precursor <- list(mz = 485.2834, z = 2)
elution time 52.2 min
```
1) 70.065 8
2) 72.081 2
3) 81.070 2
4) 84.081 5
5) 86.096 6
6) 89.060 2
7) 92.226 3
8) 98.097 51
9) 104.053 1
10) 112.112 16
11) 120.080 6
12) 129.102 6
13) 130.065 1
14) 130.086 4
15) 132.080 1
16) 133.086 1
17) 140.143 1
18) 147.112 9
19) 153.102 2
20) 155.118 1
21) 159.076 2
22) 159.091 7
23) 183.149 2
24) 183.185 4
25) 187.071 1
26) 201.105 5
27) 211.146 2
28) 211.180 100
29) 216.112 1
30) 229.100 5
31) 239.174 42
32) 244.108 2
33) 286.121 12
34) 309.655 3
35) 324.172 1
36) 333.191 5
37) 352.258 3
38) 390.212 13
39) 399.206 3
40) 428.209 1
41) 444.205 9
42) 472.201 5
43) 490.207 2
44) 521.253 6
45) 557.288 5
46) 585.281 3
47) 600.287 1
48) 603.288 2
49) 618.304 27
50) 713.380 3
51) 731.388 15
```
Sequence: (+26.02)-LVLPMGWK (85%)
Calculated monoisotopic mass: 968.5517 Da
Mass error: +0.5 ppm
Protein match: Larval serum protein 1 alpha chain (Lsp1alpha, P11995)
Location: 703-710
Protein's organism: Drosophila melanogaster
Neutral mass: 968.552 Da
Residues whose order the peaks leave open: L1-V2
Fragment annotation:
```
1) 70.065 8 = Imm-P
2) 72.081 2 = Imm-V
3) 81.070 2 = ?
4) 84.081 5 = Imm-K-NH3
5) 86.096 6 = Imm-L/I
6) 89.060 2 = ?
7) 92.226 3 = ?
8) 98.097 51 = ?
9) 104.053 1 = Imm-M
10) 112.112 16 = a1+
11) 120.080 6 = ?
12) 129.102 6 = y1-H2O+
13) 130.065 1 = ?
14) 130.086 4 = y1-NH3+
15) 132.080 1 = ?
16) 133.086 1 = ?
17) 140.143 1 = ?
18) 147.112 9 = y1+
19) 153.102 2 = ?
20) 155.118 1 = ?
21) 159.076 2 = ?
22) 159.091 7 = Imm-W
23) 183.149 2 = internal-LP-CO
24) 183.185 4 = ?
25) 187.071 1 = ?
26) 201.105 5 = internal-PM-CO
27) 211.146 2 = internal-LP
28) 211.180 100 = a2+
29) 216.112 1 = internal-GW-CO
30) 229.100 5 = internal-PM
31) 239.174 42 = b2+
32) 244.108 2 = internal-GW
33) 286.121 12 = internal-PMG
34) 309.655 3 = y5++
35) 324.172 1 = ?
36) 333.191 5 = y2+
37) 352.258 3 = b3+
38) 390.212 13 = y3+
39) 399.206 3 = internal-LPMG
40) 428.209 1 = ?
41) 444.205 9 = ?
42) 472.201 5 = internal-PMGW
43) 490.207 2 = ?
44) 521.253 6 = y4+
45) 557.288 5 = ?
46) 585.281 3 = ?
47) 600.287 1 = ?
48) 603.288 2 = ?
49) 618.304 27 = y5+
50) 713.380 3 = ?
51) 731.388 15 = y6+
```

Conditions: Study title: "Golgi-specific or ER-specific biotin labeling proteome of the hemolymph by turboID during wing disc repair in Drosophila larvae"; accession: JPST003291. Sample from Drosophila melanogaster. Conditions of this sample: material: larval hemolymph; genotype: fat body Mgat2-V5-TurboID (Golgi-targeted); treatment: wing disc ablation. Digestion: trypsin. Instrument: Q Exactive (fragmentation by HCD).